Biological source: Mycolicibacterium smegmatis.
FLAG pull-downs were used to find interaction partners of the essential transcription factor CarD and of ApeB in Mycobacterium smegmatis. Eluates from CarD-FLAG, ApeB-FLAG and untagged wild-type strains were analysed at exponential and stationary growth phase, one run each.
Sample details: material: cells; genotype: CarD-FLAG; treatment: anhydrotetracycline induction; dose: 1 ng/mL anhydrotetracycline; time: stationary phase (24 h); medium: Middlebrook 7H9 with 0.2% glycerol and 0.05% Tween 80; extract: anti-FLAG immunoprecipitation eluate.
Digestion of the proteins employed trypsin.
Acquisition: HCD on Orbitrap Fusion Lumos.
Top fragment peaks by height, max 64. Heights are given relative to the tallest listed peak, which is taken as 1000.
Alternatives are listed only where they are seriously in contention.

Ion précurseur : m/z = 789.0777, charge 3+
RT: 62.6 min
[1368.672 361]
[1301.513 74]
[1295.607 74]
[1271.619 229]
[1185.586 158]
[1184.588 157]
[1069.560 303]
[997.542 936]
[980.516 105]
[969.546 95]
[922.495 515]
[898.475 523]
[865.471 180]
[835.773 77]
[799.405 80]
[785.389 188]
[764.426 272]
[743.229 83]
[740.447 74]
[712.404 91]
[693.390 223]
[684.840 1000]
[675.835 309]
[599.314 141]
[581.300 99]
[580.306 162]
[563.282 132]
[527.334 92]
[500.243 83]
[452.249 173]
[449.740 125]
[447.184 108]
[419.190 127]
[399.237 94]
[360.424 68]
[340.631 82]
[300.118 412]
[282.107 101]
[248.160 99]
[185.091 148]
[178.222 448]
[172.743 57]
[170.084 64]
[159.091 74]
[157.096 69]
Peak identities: 157.096 (PS-CO internal), 159.091 (W immonium), 185.091 (PS internal), 248.160 (y2), 282.107 (PSD-H2O internal), 300.118 (PSD internal), 399.237 (VWL internal), 447.184 (PSDF internal), 449.740 (b8^2+), 452.249 (y4), 500.243 (b5), 527.334 (KVWL internal), 563.282 (y5-NH3), 580.306 (y5), 581.300 (b6-H2O), 599.314 (b6), 675.835 (y13-H2O^2+), 684.840 (y13^2+), 693.390 (y6), 764.426 (y7), 785.389 (b7), 865.471 (y8), 898.475 (b8), 922.495 (y9), 969.546 (a9), 980.516 (b9-NH3), 997.542 (b9), 1069.560 (y10), 1184.588 (y11), 1185.586 (y11 M+1), 1271.619 (y12), 1368.672 (y13)
Top hit: GEANKVWLVPSDFGTALQGFTK
How sure: almost certain
Modifications: none
Chemical formula: C109H165N27O32
Calculated mass: 2364.2114 Da
Precursor error: -0.1 ppm
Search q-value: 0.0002
From protein: SPFH domain/band 7 family protein (MSMEI_3074, I7FLD9)
Residues: 288-309
Species: Mycolicibacterium smegmatis
Residues the ladder does not order: G1-K5, G19-F20, T21-K22